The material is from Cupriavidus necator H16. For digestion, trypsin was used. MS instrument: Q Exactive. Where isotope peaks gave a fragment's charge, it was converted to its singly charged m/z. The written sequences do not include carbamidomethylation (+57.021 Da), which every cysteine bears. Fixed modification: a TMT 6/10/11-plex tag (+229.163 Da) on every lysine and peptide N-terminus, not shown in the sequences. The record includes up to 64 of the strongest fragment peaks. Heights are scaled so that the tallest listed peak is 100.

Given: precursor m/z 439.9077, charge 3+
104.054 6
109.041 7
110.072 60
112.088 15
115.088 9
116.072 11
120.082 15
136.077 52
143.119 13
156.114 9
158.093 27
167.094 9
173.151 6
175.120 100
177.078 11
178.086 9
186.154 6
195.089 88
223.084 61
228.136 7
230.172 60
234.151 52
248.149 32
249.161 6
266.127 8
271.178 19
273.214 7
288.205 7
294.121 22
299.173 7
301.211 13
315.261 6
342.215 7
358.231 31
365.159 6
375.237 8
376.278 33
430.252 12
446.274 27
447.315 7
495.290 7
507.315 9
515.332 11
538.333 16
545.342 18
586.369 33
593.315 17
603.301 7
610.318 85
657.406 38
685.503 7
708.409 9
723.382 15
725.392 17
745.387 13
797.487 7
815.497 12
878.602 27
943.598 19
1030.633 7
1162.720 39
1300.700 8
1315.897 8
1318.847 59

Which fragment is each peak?
y1 +R = 175.120, y2 +I = 288.205, y4 +GT = 446.274, y5 +V = 545.342, y6 +Y = 708.409, b1 +A = 301.211, b2 +G = 358.231, b3 +H = 495.290, b3^2 = 248.149, b4 +D = 610.318, y1-17 = 158.093, y2-17 = 271.178, a1 = 273.214, imm(H) = 110.072, imm(R-17) = 112.088, imm(Y) = 136.077, whole tag = 230.172

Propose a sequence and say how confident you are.
#1 AGHDYVGTIR [0.99]

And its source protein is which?
Glycosyltransferase (E6A55_27475, A0AAE5ZJM7), residues 121 to 130; number of other genes with the same peptide: 1.

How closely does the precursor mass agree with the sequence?
The computed m/z is 439.9086; the error is therefore -2.1 ppm.

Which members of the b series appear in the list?
b1, b2, b3 and b4.